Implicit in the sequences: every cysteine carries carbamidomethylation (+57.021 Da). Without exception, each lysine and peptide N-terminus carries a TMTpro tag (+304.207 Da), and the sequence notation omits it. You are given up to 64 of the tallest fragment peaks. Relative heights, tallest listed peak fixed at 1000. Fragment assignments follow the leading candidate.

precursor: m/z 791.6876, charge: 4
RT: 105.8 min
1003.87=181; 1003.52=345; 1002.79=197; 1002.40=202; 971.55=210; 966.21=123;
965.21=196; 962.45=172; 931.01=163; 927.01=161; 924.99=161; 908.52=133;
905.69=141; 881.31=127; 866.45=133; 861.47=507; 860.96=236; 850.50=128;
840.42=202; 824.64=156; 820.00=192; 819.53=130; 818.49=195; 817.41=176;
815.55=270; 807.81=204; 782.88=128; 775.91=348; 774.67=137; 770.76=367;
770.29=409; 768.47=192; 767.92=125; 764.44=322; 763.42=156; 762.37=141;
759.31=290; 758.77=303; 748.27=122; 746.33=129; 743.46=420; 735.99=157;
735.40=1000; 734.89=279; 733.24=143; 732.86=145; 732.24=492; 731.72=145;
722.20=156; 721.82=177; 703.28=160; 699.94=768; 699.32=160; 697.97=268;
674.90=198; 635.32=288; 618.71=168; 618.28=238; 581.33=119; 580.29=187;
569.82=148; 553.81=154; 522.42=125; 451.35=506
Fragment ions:
451.35 → y1
580.29 → y2
743.46 → y3
971.55 → y5
908.52 → y10++
965.21 → y11++
775.91 → y14+++
840.42 → b5
674.90 → b9++
767.92 → b11++
824.64 → b12++
881.31 → b13++
770.29 → b15+++
732.24 → b10++ or b14+++
Assignment: SGYIDEHELDALLKDLYEK 99%
Chemical formula: C125[13C]21H230N26[15N]6O44 | Calculated monoisotopic mass: 3162.7270 Da | Precursor error: -1.8 ppm | Matched intensity: 25% | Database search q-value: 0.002 | Taxon: Homo sapiens | Neutral mass: 3162.721 Da | Stretches of unproven order: S1-D5, E6-E8, D10-A11

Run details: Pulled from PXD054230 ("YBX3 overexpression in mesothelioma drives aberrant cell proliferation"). Sample from Homo sapiens. Sample conditions: material: cultured cells; mixed conditions: mesothelioma patient-derived cell lines 7T, 8T, 13T and healthy primary control cells. The proteins underwent trypsin digestion. Instrument and fragmentation method: Orbitrap Fusion Lumos, CID. Fragment masses are of low resolution, good to about 0.5 m/z.